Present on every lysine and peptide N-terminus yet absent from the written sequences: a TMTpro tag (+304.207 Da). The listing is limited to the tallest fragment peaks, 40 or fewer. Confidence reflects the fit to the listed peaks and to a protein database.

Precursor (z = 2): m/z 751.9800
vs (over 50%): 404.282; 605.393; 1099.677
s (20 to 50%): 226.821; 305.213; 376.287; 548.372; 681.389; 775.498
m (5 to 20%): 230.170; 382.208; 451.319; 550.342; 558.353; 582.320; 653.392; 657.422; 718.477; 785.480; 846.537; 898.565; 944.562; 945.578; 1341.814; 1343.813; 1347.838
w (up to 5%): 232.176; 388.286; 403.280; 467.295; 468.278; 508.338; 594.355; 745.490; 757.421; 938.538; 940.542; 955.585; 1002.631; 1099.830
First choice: VPGVAGIGPK
Confidence in the match: confident, 99%
PTMs: only the fixed ones | Formula: C57[13C]14H121N13[15N]4O17 | Error: -1.5 ppm | Explained intensity: 70% | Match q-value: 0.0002 | Measured neutral mass: 1501.945 Da
Labelled peaks: 451.319 (y1), 548.372 (y2), 605.393 (y3), 718.477 (y4), 775.498 (y5), 846.537 (y6), 1002.631 (y8), 1099.677 (y9), 550.342 (y9 2+), 404.282 (b1), 558.353 (b3), 657.422 (b4), 785.480 (b6), 898.565 (b7), 955.585 (b8), 376.287 (a1), 382.208 (internal PGVAG), 305.213 (tag ion)

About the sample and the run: The proteins underwent trypsin digestion. Note that the instrument was Orbitrap Fusion Lumos.